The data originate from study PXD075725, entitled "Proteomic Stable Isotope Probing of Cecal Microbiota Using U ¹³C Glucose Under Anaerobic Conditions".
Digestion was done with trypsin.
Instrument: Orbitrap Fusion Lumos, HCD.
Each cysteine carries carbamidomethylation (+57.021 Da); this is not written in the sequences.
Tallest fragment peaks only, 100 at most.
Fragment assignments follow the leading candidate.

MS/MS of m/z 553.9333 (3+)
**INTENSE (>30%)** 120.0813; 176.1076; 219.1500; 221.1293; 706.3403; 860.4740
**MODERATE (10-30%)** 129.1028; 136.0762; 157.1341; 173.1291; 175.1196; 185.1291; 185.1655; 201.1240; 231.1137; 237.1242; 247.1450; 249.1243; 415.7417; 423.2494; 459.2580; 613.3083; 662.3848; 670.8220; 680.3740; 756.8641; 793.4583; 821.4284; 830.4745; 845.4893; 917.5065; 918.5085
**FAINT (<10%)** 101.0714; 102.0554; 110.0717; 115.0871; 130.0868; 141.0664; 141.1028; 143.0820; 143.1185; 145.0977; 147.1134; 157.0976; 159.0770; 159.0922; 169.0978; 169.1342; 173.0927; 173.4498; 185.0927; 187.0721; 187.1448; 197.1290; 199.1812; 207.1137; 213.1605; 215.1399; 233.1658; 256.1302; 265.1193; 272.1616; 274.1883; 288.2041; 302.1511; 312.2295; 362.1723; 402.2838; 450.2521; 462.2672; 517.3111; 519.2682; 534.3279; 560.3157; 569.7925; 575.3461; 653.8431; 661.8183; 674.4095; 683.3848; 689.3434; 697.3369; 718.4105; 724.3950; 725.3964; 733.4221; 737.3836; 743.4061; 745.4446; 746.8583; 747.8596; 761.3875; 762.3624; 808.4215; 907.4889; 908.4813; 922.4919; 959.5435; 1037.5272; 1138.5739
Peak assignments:
175.1196	y1+
274.1883	y2+
402.2838	y3+
517.3111	y4+
680.3740	y5+
793.4583	y6+
1037.5272	y8+
519.2682	y8++
1138.5739	y9+
569.7925	y9++
613.3083	y10++
670.8220	y11++
706.3403	y12++
756.8641	y13++
249.1243	b2+
661.8183	y11-H2O++
697.3369	y12-H2O++
747.8596	y13-H2O++
231.1137	b2-H2O+
302.1511	b3-H2O+
221.1293	a2+
102.0554	imm. E
120.0813	imm. F
136.0762	imm. Y
Rank 1: FTADSTDELYDKVR [0.99]
Modifications: none
Elemental formula: C72H110N18O27
Error: -0.4 ppm
Bonds covered: 12 of 13
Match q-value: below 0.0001
Measured neutral mass: 1658.778 Da
Stretches of unproven order: D7-E8